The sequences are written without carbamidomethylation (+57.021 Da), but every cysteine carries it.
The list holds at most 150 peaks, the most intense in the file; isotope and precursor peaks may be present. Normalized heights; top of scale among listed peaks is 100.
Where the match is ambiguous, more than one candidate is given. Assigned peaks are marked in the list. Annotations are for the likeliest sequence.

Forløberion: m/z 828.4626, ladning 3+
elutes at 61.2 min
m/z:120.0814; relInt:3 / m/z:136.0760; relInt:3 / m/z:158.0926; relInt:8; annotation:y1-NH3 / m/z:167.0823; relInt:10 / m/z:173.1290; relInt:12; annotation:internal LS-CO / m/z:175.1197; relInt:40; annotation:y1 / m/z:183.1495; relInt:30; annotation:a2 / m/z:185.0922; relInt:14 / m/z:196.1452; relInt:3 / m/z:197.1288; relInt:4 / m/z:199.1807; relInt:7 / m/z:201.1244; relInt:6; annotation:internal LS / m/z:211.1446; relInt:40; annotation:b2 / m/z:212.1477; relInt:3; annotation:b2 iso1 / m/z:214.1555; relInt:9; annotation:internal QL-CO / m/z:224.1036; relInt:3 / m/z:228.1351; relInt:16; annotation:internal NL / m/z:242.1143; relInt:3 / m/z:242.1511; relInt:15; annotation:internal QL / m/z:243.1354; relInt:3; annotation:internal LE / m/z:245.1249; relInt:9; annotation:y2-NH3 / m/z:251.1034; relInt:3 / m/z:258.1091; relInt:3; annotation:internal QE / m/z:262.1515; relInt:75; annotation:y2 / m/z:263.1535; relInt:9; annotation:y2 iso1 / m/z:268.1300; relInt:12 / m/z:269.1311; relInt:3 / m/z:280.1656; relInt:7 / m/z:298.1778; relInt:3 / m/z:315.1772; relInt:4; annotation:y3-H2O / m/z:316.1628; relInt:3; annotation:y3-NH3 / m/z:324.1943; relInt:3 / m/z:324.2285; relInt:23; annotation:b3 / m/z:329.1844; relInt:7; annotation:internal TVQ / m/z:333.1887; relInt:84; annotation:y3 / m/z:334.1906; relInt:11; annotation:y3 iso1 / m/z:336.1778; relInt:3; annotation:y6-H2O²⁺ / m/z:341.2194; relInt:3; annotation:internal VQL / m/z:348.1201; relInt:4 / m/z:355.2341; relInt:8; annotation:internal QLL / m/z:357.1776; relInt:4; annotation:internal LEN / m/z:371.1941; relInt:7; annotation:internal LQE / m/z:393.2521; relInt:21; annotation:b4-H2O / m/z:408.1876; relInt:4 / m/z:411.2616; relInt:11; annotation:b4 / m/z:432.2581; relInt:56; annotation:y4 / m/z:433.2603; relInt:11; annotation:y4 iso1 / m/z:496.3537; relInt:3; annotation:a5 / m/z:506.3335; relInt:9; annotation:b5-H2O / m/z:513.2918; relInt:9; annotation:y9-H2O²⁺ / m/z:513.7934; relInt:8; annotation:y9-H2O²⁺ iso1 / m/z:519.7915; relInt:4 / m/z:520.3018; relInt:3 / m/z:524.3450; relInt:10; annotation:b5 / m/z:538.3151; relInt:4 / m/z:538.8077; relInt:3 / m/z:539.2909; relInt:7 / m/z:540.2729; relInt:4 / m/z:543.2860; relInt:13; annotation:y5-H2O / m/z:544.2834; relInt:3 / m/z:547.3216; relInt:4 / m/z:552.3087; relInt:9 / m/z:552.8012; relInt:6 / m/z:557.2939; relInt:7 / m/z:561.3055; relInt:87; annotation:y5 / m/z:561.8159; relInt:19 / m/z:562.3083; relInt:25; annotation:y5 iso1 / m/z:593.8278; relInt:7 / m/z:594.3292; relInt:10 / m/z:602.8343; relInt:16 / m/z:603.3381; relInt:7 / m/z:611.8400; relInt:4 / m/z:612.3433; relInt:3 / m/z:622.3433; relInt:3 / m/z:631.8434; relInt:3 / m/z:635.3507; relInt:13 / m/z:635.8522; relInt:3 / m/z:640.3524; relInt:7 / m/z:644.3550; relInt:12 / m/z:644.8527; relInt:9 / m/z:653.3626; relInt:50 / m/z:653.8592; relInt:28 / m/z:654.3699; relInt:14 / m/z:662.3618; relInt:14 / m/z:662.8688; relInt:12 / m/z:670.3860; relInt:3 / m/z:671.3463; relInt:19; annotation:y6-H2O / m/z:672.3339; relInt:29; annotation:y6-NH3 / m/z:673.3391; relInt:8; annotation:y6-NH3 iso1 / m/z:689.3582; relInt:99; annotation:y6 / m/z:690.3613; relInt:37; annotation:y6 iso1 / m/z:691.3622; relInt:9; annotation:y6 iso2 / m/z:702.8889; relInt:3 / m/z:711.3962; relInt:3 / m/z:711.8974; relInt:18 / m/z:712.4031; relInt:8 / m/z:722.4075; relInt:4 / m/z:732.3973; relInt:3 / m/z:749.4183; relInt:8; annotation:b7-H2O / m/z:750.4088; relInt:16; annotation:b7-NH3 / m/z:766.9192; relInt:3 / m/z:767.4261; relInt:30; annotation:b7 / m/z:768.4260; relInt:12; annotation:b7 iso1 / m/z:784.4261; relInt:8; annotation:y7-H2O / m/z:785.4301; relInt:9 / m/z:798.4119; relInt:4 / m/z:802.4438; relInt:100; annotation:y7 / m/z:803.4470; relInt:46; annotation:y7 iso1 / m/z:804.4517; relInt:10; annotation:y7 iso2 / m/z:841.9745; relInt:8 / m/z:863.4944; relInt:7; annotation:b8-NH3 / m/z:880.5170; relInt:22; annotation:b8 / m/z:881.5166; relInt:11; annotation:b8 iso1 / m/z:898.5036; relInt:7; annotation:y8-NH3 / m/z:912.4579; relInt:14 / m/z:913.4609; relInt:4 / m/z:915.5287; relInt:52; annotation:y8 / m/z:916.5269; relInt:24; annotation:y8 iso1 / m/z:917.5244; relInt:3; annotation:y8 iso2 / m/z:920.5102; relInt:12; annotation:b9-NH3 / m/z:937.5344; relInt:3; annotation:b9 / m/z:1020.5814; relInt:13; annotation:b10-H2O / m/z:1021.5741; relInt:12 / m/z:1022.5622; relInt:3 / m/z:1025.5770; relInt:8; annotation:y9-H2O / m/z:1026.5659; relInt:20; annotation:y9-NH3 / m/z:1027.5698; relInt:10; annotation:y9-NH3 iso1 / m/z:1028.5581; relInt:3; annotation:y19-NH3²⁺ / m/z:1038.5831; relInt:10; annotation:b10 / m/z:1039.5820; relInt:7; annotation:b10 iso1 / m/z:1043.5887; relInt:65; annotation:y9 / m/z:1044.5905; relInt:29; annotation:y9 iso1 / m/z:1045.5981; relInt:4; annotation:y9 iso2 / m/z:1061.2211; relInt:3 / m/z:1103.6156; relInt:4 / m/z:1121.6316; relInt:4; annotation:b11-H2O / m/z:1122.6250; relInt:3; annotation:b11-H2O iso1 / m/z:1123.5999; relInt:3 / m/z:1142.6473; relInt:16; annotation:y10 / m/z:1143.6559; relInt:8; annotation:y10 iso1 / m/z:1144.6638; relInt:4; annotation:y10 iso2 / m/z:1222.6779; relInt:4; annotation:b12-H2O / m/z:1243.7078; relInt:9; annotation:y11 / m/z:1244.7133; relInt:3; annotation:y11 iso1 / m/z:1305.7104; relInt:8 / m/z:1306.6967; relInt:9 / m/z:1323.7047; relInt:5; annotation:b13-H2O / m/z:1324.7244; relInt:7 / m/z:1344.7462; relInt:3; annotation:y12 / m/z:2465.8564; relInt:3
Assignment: PLLSLENLGTTTTVQLLQEVASR, 0.99
PTMs: none
Chemical formula: C108H187N29O37
Theoretical neutral mass: 2482.3643 Da
Backbone bonds with an ion: 20 of 22
Protein match: Alsin (ALS2, Q96Q42)
Position in protein: 719-741
Protein's organism: Homo sapiens
Neutral mass: 2482.366 Da

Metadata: Taxonomy: Homo sapiens. Proteins were subjected to digestion with trypsin. Frag. method: HCD.